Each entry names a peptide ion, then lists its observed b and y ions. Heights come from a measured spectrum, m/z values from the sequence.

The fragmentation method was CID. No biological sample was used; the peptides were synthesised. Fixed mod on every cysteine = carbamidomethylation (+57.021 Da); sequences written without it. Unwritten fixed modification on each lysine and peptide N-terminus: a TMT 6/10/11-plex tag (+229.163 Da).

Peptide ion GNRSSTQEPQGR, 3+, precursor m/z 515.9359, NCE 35
175.12 4 y1
229.13 4 y4++
232.14 2 y2
279.17 9 b3++
287.19 1 b1
322.69 6 b4++
360.20 2 y3
366.20 3 b5++
401.23 2 b2
408.20 4 y7++
416.73 6 b6++
457.25 78 y4
480.76 20 b7++
495.24 6 y9++
545.28 100 b8++
557.34 1 b3
586.29 12 y5
593.80 8 b9++
644.37 6 b4
657.83 35 b10++
686.34 28 b11++
714.35 13 y6
815.40 9 y7
902.43 3 y8
960.51 1 b7
989.46 4 y9
1089.55 1 b8

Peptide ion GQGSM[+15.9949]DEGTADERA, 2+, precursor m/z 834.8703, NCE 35
246.16 6 y2
287.19 4 b1
375.20 98 y3
415.25 6 b2
472.27 4 b3
482.20 1 y9++
490.23 6 y4
559.30 5 b4
561.26 4 y5
662.31 2 y6
691.78 2 y13++
706.34 4 b5
719.33 34 y7
790.35 22 b13++
821.37 39 b6
848.37 64 y8
950.41 21 b7
963.40 3 y9
1007.43 2 b8
1108.48 4 b9
1110.44 1 y10
1179.51 6 b10
1197.47 2 y11
1254.49 4 y12
1294.54 100 b11
1382.55 1 y13
1423.58 4 b12

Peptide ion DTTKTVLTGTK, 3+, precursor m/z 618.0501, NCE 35
345.20 19 b1
376.28 15 y1
446.24 6 b2
452.78 13 b4++
474.80 2 y7++
477.32 11 y2
503.30 37 b5++
534.34 39 y3
547.29 4 b3
552.84 100 b6++
609.38 52 b7++
635.39 50 y4
653.43 7 y8++
659.90 30 b8++
688.41 7 b9++
703.95 13 y9++
738.94 9 b10++
748.48 50 y5
754.48 43 y10++
847.55 44 y6
948.59 7 y7
1005.60 2 b5
1104.67 2 b6
1217.75 4 b7

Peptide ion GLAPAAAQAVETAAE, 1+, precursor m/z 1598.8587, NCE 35
471.31 18 b3
568.37 4 b4
639.40 28 b5
710.44 39 b6
781.48 39 b7
909.54 72 b8
980.57 85 b9
1079.64 95 b10
1128.55 8 y12
1199.59 3 y13
1208.68 97 b11
1309.73 66 b12
1380.77 68 b13
1451.81 100 b14

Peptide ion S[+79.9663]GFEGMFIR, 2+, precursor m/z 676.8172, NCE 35
288.20 17 y2
376.69 40 y6++
397.17 41 b1
435.27 16 y3
450.23 1 y7++
454.19 4 b2
478.74 2 y8++
566.31 13 y4
601.26 30 b3
623.33 98 y5
730.30 48 b4
752.38 23 y6
787.32 10 b5
899.44 17 y7
918.36 21 b6
956.47 100 y8
1065.43 36 b7
1178.52 31 b8